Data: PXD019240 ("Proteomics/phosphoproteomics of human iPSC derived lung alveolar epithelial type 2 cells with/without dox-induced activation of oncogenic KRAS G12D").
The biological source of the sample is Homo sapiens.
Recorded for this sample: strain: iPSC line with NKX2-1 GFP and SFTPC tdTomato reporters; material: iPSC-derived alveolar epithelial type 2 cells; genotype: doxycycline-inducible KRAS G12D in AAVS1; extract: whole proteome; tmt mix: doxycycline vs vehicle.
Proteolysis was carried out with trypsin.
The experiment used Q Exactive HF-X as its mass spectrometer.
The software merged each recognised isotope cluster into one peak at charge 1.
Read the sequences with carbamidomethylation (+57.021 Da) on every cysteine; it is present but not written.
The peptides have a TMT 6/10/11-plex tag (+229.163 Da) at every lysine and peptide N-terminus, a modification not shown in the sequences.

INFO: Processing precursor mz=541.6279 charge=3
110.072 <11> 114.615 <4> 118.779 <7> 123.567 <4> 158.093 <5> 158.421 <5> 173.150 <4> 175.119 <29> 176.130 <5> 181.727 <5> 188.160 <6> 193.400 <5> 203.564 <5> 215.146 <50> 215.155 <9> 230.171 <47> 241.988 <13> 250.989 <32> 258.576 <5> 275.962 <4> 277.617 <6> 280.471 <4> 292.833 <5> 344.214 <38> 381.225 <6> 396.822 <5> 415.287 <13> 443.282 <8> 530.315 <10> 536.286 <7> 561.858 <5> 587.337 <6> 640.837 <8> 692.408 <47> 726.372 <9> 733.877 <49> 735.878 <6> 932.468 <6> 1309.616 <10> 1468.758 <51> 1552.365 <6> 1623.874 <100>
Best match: NVSGQTDKCR
Estimated confidence: 0.99
Lower-ranked matches: n/a
Mods: only the fixed ones | Chemical formula: C60[13C]8H117N19[15N]2O22S | Calculated monoisotopic mass: 1621.8612 Da | Bond coverage: 6 of 9 | Source protein: Centrosomal protein of 170 kDa (CEP170, Q5SW79) | Protein positions: 768-777 | Organism: Homo sapiens | Observed mass: 1621.862 Da
Peaks accounted for:
692.408	y3
230.171	whole tag
344.214	b1
175.119	y1
415.287	a2
530.315	b3
443.282	b2
587.337	b4
158.093	y1-NH3